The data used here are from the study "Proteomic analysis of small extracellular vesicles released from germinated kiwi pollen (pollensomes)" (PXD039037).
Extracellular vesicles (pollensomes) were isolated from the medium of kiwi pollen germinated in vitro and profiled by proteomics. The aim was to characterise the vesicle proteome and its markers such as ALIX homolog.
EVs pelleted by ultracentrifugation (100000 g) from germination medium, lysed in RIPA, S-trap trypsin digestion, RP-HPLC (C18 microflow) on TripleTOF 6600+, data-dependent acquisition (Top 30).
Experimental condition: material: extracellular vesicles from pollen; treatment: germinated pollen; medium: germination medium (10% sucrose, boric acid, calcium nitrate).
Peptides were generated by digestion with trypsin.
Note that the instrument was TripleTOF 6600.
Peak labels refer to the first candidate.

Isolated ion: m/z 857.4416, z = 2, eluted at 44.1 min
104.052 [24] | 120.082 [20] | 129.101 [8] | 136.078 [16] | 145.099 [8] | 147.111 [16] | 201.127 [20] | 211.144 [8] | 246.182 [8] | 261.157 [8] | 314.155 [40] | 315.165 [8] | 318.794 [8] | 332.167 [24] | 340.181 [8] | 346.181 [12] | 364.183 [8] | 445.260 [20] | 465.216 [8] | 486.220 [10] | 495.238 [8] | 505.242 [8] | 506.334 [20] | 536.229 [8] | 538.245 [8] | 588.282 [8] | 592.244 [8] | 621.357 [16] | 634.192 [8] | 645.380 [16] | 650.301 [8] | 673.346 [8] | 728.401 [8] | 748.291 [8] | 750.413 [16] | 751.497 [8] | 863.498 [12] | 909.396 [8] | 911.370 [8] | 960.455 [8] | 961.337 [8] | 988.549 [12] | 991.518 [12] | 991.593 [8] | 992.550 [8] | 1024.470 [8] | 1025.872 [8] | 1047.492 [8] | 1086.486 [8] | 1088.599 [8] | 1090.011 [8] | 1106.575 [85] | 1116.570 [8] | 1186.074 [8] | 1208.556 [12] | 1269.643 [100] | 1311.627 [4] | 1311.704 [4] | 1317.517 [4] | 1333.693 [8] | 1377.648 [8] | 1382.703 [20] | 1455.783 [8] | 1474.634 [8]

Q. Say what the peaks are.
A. {"147.111": "y1 +K", "246.182": "y2 +V", "506.334": "y4 +FL", "621.357": "y5 +D", "750.413": "y6 +E", "863.498": "y7 +I", "1106.575": "y9 +DQ", "1269.643": "y10 +Y", "1382.703": "y11 +L", "201.127": "b2 +LS", "332.167": "b3 +M", "1208.556": "b10", "314.155": "b3-H2O", "486.220": "int. DQIE", "104.052": "Imm-M", "120.082": "Imm-F", "136.078": "Imm-Y"}

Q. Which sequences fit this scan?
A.
1) LSMLYDQIEDFLVK: 0.99

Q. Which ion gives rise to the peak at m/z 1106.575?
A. At m/z 1106.575 the ion is y9, which denotes the last 9 residues (DQIEDFLVK), charge 1+.

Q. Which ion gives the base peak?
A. The peak at m/z 1269.643 is assigned to y10, which represents the last 10 residues (YDQIEDFLVK), charge 1+.